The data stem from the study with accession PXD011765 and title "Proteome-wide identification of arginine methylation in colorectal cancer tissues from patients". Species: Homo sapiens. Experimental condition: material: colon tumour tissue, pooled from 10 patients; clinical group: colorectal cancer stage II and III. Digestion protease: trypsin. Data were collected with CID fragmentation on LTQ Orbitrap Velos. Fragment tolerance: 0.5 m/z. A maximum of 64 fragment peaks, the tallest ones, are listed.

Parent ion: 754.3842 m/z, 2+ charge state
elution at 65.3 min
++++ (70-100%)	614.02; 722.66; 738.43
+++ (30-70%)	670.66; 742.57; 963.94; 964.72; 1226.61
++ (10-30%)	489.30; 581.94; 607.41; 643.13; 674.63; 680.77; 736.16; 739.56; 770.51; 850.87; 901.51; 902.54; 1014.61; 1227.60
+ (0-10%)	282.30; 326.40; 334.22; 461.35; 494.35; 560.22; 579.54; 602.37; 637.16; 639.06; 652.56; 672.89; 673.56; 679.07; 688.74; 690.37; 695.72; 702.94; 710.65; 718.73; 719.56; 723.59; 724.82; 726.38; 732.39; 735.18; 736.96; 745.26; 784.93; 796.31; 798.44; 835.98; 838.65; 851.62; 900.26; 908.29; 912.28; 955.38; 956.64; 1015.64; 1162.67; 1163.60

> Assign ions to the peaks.
282.30 b3, 607.41 b6, 614.02 y10++, 670.66 y11++, 738.43 y6, 739.56 y6 isotope, 770.51 b7, 901.51 y7, 902.54 y7 isotope, 1014.61 y8 or b9, 1226.61 y10, 1227.60 y10 isotope

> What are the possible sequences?
APLPDLYPFGTM[Oxidation]R[Methyl]
Confidence in the match: near certain, 98%
Alternative assignments: none close